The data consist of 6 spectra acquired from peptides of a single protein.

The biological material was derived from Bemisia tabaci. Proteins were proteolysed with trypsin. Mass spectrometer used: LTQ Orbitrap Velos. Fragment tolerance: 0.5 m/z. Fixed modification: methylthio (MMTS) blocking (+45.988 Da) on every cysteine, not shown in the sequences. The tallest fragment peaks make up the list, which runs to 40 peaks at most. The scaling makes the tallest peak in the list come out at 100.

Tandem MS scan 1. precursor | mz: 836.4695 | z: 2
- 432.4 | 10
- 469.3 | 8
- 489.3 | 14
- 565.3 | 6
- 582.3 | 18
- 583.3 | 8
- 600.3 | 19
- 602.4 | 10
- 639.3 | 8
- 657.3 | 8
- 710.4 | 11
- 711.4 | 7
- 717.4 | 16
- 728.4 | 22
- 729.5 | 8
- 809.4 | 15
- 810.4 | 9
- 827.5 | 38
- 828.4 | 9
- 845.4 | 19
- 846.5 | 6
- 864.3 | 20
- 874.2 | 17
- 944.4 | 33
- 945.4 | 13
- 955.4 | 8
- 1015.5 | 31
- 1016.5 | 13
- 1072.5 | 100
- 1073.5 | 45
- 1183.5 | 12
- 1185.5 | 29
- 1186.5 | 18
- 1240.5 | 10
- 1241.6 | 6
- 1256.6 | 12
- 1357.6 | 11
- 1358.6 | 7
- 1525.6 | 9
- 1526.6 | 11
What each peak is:
432.4: y4
469.3: b5-H2O
489.3: y5
582.3: b6-H2O
600.3: b6
602.4: y6
639.3: b7-H2O
657.3: b7
710.4: b8-H2O
717.4: y7
728.4: b8
729.5: b8 isotope
809.4: b9-H2O
827.5: precursor-H2O++
845.4: y8
846.5: y8 isotope
944.4: y9
945.4: y9 isotope
955.4: b10
1015.5: y10
1016.5: y10 isotope
1072.5: y11
1073.5: y11 isotope
1183.5: b12
1185.5: y12
1186.5: y12 isotope
1240.5: b13
1241.6: b13 isotope
1256.6: y13
1357.6: y14
1358.6: y14 isotope
1525.6: b16
Best candidate: SQVTALGAVQDLGSVVK (0.99)

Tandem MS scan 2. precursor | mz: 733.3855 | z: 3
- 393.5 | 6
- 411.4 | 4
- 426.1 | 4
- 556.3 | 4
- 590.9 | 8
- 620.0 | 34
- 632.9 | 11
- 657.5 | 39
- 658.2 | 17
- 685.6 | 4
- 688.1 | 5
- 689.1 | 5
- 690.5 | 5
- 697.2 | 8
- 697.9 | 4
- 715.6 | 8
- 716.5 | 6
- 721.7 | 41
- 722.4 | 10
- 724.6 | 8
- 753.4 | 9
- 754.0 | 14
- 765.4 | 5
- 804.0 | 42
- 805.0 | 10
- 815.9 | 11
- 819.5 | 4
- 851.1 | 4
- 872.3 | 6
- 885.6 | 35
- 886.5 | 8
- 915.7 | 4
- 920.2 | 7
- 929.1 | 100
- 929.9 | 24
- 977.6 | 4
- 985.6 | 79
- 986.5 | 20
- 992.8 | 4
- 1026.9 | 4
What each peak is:
620.0: y16+++
632.9: y11++
657.5: y17+++
697.2: y12++
722.4: y6
753.4: y13++
804.0: y14++
885.6: y15++
929.1: y16++
985.6: y17++
Best candidate: EVISYTLQGNKDKIEEGFK (0.99)

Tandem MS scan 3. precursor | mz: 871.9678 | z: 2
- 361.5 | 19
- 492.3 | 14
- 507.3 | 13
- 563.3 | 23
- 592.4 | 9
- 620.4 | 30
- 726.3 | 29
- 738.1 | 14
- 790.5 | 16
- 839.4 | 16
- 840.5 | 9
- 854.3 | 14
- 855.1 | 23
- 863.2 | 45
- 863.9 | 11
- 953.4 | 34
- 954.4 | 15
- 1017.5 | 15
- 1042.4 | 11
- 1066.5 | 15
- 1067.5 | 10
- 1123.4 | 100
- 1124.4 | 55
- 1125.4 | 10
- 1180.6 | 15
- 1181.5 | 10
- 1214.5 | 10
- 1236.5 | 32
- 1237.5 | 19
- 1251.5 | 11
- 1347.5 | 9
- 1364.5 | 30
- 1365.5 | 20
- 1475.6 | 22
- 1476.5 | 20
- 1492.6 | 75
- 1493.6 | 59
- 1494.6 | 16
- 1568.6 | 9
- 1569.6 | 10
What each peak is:
492.3: y4
507.3: b4
563.3: y5
592.4: a5
620.4: b5
726.3: y6
790.5: b7
839.4: y7
840.5: y7 isotope
863.2: precursor-H2O++
953.4: y8
954.4: y8 isotope
1017.5: b9
1066.5: y9
1067.5: y9 isotope
1123.4: y10
1124.4: y10 isotope
1180.6: b10
1181.5: b10 isotope
1236.5: y11
1237.5: y11 isotope
1251.5: b11
1347.5: y12-NH3
1364.5: y12
1365.5: y12 isotope
1492.6: y13
1493.6: y13 isotope
1568.6: b14
1569.6: b14 isotope
Best candidate: HIQQLGLNLYATTDR (0.90)

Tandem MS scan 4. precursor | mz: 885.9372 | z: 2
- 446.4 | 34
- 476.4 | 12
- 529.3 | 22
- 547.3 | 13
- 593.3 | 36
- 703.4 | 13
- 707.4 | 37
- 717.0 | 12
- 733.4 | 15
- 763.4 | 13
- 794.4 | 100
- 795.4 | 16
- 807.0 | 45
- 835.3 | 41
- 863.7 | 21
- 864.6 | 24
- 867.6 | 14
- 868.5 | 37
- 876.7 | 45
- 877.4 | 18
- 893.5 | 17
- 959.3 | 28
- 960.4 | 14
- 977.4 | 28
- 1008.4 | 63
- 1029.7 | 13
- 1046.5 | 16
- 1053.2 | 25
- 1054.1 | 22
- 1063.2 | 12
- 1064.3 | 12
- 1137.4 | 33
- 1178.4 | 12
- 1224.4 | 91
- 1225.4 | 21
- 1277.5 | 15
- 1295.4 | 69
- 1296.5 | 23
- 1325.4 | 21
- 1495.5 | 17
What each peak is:
446.4: y4
476.4: b5
529.3: b6-H2O
547.3: b6
593.3: y5
707.4: y6
733.4: y14++
763.4: b8
794.4: y7
795.4: y7 isotope
807.0: y15++
876.7: precursor-H2O++
893.5: y8
959.3: b10-H2O
960.4: b10-H2O isotope
977.4: b10
1008.4: y9
1046.5: b11-H2O
1064.3: b11
1137.4: y10
1178.4: b12
1224.4: y11
1225.4: y11 isotope
1277.5: y12-H2O
1295.4: y12
1296.5: y12 isotope
1325.4: b13
1495.5: b15
Best candidate: SAFGLASEDVSNFGLTR (0.99)

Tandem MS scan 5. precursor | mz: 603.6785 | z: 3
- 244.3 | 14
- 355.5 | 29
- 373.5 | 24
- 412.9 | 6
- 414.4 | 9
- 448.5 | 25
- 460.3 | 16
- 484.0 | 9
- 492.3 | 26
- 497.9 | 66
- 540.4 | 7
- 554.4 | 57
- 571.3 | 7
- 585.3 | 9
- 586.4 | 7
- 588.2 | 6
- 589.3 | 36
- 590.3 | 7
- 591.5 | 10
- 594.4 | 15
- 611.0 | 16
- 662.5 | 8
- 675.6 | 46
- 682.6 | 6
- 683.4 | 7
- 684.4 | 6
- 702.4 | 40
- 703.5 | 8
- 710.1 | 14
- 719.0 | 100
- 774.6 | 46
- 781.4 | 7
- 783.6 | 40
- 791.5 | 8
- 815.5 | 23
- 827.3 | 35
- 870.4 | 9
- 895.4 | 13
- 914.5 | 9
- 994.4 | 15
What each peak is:
244.3: y2
373.5: y3
412.9: b8++
448.5: b9++
460.3: y4
497.9: b10++
554.4: b11++
571.3: y5-H2O
589.3: y5
590.3: y5 isotope
611.0: b12++
675.6: b13++
682.6: b6
702.4: y6
703.5: y6 isotope
710.1: b14-H2O++
719.0: b14++
774.6: b15-H2O++
783.6: b15++
815.5: y7
827.3: y16++
895.4: b9
914.5: y8
994.4: b10
Best candidate: RGINQLAAAVLLESEPK (0.99)

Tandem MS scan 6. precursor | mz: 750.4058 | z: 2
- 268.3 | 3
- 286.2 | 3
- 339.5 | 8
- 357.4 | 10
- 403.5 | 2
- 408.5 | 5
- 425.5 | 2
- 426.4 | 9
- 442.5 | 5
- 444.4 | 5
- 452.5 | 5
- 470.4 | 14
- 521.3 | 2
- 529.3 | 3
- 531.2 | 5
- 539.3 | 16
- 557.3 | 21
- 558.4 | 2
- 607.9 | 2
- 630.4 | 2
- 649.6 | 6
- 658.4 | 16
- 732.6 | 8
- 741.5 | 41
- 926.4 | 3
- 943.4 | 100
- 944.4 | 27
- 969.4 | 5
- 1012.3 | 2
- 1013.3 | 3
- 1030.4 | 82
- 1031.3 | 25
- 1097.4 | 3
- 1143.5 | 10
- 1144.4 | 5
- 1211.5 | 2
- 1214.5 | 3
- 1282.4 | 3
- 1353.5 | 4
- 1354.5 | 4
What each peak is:
286.2: b3
357.4: b4
470.4: b5
529.3: a6
531.2: y5
539.3: b6-H2O
557.3: b6
558.4: b6 isotope
630.4: y6
658.4: y13++
741.5: precursor-H2O++
926.4: y9-NH3
943.4: y9
944.4: y9 isotope
969.4: b10
1012.3: y10-H2O
1013.3: y10-NH3
1030.4: y10
1031.3: y10 isotope
1097.4: b11
1143.5: y11
1144.4: y11 isotope
1211.5: b12
1214.5: y12
1282.4: b13
1353.5: b14
1354.5: b14 isotope
Best candidate: AITALSPTDVQNAAK (0.99)

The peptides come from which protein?
Uncharacterized protein (BEMITA_LOCUS8091, A0A9P0AEW0).

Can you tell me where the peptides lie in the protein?
SAFGLASEDVSNFGLTR (81-97), HIQQLGLNLYATTDR (98-112), EVISYTLQGNKDKIEEGFK (113-131), RGINQLAAAVLLESEPK (361-377), SQVTALGAVQDLGSVVK (386-402), AITALSPTDVQNAAK (403-417).

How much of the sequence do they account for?
The covered part amounts to 100 of 442 residues (23%).